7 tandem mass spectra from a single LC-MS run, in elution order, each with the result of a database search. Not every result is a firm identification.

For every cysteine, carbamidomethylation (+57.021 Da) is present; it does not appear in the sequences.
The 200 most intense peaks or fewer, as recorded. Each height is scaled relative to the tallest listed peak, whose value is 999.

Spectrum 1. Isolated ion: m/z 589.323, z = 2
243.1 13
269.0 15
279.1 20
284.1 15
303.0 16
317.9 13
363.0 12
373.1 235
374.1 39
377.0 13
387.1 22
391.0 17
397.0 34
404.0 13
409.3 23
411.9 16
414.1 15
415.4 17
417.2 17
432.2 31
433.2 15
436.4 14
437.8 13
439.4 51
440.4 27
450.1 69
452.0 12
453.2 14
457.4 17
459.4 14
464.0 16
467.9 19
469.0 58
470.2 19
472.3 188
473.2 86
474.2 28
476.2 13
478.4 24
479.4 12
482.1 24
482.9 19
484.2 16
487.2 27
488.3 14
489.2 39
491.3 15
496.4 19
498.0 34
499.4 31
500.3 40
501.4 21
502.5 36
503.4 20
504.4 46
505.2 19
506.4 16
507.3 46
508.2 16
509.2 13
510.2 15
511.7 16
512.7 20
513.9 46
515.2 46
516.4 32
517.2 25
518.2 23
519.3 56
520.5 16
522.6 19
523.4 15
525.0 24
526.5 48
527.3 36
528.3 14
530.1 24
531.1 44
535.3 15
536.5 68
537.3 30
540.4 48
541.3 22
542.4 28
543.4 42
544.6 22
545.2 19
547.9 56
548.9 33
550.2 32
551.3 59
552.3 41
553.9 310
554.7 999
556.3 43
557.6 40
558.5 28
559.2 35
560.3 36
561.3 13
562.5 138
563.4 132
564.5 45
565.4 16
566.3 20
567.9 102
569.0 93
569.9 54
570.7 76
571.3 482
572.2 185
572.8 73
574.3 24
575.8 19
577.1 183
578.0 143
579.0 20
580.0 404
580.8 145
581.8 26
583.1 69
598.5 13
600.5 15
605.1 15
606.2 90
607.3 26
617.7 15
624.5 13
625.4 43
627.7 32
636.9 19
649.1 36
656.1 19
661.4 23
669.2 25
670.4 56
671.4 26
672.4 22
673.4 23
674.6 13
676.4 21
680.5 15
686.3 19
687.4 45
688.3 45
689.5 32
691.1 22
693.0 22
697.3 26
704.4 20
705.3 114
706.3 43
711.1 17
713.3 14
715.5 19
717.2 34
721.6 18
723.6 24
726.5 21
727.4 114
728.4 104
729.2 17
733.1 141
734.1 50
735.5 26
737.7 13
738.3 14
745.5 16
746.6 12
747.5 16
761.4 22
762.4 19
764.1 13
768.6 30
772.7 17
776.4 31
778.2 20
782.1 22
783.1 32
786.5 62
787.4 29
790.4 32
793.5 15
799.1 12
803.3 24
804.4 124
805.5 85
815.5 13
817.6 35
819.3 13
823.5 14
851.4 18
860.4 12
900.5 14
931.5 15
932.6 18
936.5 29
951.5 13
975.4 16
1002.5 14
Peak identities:
y3: 373.1
y3 M+1: 374.1
b5-H2O: 432.2
b5: 450.1
y4: 472.3
b6-H2O: 489.2
y5: 571.3
y5 M+1: 572.2
parent-H2O++: 580.0
b7: 606.2
b7 M+1: 607.3
y6: 670.4
y6 M+1: 671.4
b8: 705.3
b8 M+1: 706.3
y7: 727.4
b9: 804.4
Match: SSAGFGVVVPTR as its M+1 isotope [70%]
Measured neutral mass: 1176.631 Da (M+1 peak)

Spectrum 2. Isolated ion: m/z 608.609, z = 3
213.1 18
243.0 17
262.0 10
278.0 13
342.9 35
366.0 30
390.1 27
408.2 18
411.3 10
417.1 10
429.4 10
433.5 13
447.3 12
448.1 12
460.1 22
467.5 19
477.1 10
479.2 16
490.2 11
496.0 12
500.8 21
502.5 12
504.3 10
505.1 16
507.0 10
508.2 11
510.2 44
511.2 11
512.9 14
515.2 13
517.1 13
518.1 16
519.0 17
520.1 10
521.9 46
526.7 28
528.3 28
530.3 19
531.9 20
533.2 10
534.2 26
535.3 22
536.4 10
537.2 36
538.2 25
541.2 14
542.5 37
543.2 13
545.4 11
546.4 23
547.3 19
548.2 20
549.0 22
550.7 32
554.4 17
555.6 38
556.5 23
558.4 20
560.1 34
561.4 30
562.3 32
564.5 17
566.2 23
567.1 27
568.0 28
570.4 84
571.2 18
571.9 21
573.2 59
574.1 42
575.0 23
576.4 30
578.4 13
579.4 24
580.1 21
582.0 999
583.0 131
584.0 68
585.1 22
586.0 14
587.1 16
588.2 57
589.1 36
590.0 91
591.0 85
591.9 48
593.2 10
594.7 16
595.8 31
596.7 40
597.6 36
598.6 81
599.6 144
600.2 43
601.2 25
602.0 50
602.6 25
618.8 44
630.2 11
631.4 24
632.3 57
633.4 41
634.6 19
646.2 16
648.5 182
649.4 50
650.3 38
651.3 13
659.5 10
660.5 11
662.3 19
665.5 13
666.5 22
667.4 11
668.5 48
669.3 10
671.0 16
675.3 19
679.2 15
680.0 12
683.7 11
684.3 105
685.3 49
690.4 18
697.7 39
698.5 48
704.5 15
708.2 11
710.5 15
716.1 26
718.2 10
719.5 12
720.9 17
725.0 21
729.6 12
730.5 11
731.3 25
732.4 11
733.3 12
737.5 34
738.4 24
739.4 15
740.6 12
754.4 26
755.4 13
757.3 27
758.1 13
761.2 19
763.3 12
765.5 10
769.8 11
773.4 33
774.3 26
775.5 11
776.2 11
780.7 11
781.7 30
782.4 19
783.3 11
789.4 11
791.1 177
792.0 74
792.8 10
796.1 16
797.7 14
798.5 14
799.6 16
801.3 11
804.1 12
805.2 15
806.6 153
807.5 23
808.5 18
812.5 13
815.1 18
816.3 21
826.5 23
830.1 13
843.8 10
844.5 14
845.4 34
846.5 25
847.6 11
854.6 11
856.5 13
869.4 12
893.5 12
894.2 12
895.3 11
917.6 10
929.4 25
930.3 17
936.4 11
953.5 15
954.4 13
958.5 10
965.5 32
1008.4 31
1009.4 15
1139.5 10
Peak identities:
b9++ or y9-H2O++: 570.4
y5: 684.3
y5 M+1: 685.3
y7: 929.4
y7 M+1: 930.3
b8: 1008.4
b8 M+1: 1009.4
Match: YNPYQDLNMPYNYK as its M+1 isotope [80%]
Measured neutral mass: 1822.805 Da (M+1 peak)

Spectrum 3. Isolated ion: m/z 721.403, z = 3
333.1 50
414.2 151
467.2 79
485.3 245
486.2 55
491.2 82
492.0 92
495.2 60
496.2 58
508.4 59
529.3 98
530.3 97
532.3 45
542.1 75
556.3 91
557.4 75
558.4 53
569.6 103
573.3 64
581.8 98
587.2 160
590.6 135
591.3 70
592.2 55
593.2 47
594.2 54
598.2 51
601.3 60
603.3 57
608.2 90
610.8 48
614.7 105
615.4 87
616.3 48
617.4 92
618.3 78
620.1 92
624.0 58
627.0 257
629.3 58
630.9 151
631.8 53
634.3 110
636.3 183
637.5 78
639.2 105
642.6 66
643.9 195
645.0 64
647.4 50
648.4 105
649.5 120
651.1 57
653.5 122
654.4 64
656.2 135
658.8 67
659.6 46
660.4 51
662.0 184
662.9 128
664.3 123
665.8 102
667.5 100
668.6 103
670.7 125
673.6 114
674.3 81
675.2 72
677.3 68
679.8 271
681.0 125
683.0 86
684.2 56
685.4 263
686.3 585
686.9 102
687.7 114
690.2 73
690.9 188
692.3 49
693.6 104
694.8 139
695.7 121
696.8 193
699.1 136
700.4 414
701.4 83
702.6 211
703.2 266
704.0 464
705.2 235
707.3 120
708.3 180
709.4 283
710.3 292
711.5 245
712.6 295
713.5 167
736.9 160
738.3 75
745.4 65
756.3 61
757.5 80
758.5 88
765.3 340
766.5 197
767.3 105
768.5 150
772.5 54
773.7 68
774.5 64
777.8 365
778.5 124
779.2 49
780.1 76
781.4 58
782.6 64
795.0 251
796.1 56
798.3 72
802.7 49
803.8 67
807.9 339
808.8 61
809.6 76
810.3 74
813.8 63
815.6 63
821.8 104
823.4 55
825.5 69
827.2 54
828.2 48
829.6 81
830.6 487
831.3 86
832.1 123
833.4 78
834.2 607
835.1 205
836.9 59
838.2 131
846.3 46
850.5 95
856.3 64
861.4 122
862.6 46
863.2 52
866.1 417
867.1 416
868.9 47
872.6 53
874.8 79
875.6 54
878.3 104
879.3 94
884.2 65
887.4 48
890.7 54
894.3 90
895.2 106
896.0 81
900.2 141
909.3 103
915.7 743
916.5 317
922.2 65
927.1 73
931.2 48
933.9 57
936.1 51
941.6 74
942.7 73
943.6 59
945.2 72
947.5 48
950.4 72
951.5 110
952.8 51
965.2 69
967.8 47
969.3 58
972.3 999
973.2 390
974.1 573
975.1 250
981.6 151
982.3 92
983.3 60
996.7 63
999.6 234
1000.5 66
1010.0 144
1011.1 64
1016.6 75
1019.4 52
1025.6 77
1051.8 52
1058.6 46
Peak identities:
b4: 495.2
y10++: 569.6
y5: 601.3
b5: 608.2
y11++: 627.0
y14++: 777.8
y15++: 834.2
b8: 909.3
y16++: 915.7
b17++: 951.5
y17++: 972.3
y9: 981.6
Match: SMLYIETADRPGLLLEVIK as its M+1 isotope [99%]
Share of listed intensity explained: 14%
Measured neutral mass: 2161.187 Da (M+1 peak)

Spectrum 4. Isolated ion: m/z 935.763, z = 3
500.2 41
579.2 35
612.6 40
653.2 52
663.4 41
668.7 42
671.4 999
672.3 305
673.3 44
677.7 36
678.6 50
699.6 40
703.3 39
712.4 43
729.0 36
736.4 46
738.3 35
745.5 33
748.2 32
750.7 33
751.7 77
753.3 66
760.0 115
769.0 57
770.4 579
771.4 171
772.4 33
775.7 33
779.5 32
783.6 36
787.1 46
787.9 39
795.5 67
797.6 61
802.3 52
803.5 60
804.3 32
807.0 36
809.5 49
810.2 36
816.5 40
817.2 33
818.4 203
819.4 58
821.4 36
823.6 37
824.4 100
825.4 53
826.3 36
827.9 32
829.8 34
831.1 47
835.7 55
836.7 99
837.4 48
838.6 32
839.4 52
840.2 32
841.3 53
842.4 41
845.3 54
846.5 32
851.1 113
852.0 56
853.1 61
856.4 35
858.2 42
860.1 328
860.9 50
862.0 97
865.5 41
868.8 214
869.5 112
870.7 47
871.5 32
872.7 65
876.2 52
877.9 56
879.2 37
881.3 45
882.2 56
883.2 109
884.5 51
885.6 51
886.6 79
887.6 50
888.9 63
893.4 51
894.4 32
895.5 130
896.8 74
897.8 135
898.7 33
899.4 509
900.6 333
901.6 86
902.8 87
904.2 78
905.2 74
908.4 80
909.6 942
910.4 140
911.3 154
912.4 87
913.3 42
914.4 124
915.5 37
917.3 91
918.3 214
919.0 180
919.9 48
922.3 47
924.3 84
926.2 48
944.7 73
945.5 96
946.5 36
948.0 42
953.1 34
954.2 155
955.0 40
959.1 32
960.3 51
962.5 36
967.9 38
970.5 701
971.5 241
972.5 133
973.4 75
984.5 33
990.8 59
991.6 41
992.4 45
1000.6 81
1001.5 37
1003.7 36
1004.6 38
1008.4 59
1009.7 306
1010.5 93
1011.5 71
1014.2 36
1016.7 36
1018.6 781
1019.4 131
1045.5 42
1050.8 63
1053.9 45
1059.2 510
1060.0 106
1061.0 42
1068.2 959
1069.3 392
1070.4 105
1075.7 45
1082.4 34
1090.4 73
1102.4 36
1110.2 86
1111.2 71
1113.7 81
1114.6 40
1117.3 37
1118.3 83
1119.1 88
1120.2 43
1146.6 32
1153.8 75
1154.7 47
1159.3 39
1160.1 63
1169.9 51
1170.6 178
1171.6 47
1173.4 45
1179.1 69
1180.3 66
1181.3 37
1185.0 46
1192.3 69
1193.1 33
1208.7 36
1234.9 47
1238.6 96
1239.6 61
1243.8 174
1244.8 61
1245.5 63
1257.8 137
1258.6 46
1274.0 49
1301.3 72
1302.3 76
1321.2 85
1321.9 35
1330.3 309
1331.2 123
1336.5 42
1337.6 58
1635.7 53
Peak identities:
y5: 579.2
b7: 738.3
y7: 824.4
y16++: 868.8
b17++: 897.8
y8: 911.3
y8 M+1: 912.4
b21++: 1113.7
y11: 1238.6
y11 M+1: 1239.6
b23++: 1243.8
y12: 1337.6
Match: VHETGDVSLMPDVSVDLVSNMMEDGK as its M+1 isotope [90%]
Share of listed intensity explained: 6%
Measured neutral mass: 2804.267 Da (M+1 peak)

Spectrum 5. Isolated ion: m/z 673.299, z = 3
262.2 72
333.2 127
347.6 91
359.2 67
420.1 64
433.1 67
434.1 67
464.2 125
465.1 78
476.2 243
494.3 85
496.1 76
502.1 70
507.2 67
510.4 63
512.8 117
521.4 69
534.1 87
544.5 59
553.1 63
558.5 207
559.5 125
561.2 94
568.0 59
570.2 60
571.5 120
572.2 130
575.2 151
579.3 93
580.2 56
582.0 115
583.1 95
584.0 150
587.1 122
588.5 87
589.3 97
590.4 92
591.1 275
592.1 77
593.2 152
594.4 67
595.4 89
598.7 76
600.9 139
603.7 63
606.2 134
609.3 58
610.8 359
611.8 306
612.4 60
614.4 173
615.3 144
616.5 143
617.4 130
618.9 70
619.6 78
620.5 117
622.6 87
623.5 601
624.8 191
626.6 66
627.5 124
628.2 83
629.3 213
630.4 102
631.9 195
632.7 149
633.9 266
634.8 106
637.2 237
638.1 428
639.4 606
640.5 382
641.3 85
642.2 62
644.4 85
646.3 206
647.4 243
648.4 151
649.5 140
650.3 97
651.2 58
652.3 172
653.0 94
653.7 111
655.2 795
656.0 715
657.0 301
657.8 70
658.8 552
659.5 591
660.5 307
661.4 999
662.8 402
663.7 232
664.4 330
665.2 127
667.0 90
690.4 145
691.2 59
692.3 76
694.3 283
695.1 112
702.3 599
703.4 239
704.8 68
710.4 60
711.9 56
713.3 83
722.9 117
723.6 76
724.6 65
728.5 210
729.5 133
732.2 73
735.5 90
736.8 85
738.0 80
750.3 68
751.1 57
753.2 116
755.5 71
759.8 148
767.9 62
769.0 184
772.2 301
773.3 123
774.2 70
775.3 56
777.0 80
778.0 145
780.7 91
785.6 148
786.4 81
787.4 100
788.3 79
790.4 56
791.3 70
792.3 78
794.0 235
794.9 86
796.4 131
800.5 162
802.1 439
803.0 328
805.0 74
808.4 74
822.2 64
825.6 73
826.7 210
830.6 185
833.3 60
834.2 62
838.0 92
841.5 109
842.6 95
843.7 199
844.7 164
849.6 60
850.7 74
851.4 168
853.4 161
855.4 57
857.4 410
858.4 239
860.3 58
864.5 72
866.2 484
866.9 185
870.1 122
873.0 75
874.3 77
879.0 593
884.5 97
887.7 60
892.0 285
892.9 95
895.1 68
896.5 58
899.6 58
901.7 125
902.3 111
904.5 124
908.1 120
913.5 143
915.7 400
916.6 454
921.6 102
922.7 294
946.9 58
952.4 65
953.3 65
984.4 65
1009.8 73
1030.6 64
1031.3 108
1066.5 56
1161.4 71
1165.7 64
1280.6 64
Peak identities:
y2: 262.2
y3: 333.2
y4: 464.2
y5: 593.2
y10++: 623.5
b12++: 662.8
y6: 694.3
y6 M+1: 695.1
b13++: 713.3
y13++: 736.8
b14++: 778.0
y7: 857.4
y7 M+1: 858.4
b16++: 879.0
y16++: 901.7
b9: 902.3
b17++: 922.7
b11: 1161.4
Match: DTTLN(deam)GAVEQMYTEMASR [95%]
Share of listed intensity explained: 13%
Measured neutral mass: 2016.875 Da

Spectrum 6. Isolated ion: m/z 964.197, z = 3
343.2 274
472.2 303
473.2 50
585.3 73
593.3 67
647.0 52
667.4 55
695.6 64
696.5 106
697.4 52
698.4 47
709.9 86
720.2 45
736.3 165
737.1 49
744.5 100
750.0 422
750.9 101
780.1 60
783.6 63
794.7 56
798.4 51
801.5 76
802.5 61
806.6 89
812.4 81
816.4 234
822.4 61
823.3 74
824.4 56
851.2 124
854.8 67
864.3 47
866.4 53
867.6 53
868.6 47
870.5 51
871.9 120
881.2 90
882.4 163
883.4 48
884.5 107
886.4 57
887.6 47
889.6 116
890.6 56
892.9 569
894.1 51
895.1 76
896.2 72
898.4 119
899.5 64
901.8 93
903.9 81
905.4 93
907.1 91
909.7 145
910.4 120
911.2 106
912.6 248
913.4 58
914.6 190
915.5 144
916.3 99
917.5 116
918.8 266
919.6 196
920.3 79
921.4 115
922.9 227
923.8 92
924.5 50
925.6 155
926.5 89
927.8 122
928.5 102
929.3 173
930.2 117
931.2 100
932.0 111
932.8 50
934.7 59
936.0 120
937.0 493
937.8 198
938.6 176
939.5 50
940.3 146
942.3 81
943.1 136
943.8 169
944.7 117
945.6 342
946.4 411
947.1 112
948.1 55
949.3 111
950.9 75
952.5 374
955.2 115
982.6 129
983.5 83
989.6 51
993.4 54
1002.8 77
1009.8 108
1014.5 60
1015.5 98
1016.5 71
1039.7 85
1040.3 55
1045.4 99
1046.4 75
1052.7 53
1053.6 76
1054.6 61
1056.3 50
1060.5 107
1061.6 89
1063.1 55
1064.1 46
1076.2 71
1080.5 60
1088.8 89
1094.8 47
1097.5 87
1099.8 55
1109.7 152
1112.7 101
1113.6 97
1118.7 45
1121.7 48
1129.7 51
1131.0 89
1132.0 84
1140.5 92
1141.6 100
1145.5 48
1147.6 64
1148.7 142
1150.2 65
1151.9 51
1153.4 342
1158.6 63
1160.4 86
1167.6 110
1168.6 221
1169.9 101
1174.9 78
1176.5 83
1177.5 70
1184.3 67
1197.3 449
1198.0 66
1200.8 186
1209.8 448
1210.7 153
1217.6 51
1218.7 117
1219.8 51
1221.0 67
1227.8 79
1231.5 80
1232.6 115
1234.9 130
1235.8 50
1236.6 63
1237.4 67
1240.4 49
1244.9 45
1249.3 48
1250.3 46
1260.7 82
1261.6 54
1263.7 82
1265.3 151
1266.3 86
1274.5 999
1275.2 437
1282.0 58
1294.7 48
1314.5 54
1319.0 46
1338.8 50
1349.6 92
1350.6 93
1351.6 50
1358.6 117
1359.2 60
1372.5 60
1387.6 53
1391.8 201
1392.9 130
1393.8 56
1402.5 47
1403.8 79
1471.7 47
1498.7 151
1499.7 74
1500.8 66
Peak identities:
y3 or b4: 343.2
y4: 472.2
y4 M+1: 473.2
y5: 585.3
b14++: 696.5
y13++: 750.0
y14++: 806.6
b8: 812.4
y17++: 918.8
b9: 925.6
b9 M+1: 926.5
y19++: 1039.7
b10: 1053.6
b10 M+1: 1054.6
y9: 1060.5
y9 M+1: 1061.6
b21++: 1109.7
y21++ or b22++: 1153.4
b23++: 1209.8
y23++ or b24++: 1274.5
b14: 1391.8
b14 M+1: 1392.9
y13: 1498.7
y13 M+1: 1499.7
Match: GITAIQLDIKPAGIPLDIVCESLEPAR as its M+1 isotope [99%]
Share of listed intensity explained: 21%
Measured neutral mass: 2889.569 Da (M+1 peak)

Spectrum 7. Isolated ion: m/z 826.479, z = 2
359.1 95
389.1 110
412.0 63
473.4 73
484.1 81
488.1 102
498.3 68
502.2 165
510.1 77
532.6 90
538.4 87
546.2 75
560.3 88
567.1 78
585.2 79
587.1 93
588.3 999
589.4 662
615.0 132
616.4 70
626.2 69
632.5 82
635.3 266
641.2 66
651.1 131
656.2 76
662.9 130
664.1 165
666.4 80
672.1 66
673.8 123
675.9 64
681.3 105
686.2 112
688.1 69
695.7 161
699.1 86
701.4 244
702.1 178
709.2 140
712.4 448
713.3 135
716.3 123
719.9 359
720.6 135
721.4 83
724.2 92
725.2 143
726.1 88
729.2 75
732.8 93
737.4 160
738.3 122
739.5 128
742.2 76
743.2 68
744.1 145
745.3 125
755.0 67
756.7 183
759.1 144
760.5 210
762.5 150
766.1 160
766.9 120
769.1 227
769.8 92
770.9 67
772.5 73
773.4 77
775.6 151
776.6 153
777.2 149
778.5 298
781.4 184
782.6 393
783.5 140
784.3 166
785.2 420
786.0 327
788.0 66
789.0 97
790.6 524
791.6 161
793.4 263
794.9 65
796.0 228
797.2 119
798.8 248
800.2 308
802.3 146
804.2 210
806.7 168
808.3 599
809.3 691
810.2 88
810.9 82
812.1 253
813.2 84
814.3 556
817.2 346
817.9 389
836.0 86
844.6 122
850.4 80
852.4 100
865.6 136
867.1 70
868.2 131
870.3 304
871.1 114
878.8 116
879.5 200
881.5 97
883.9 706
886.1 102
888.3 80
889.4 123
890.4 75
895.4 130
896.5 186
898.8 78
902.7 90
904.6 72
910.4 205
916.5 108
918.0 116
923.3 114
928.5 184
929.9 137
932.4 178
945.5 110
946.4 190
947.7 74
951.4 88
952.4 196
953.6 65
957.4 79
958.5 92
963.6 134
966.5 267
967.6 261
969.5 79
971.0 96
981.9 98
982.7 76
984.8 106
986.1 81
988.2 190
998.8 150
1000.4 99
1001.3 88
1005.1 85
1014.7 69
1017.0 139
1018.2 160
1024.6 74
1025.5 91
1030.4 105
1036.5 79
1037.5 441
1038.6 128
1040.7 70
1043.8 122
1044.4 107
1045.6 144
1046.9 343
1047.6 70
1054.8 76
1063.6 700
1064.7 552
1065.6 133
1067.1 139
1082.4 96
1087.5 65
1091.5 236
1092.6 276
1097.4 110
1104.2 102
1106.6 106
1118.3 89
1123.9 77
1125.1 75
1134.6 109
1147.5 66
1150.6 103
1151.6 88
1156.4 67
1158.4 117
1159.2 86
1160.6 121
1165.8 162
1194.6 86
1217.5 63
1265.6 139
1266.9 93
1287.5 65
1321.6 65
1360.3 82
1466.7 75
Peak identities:
y10++: 546.2
b5: 560.3
y6: 588.3
y7: 701.4
y13++: 719.9
y8: 814.3
parent-H2O++: 817.2
parent-NH3++: 817.9
y9: 928.5
b9-H2O: 1045.6
b9: 1063.6
b9 M+1: 1064.7
y10: 1091.5
b10: 1160.6
Match: VLFSLYNLLPSLSGK as its M+1 isotope [99%]
Share of listed intensity explained: 16%
Measured neutral mass: 1650.943 Da (M+1 peak)

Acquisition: The peptides result from digestion with trypsin. Fragmentation = CID. MS2 resolution: low (0.5 m/z tolerance).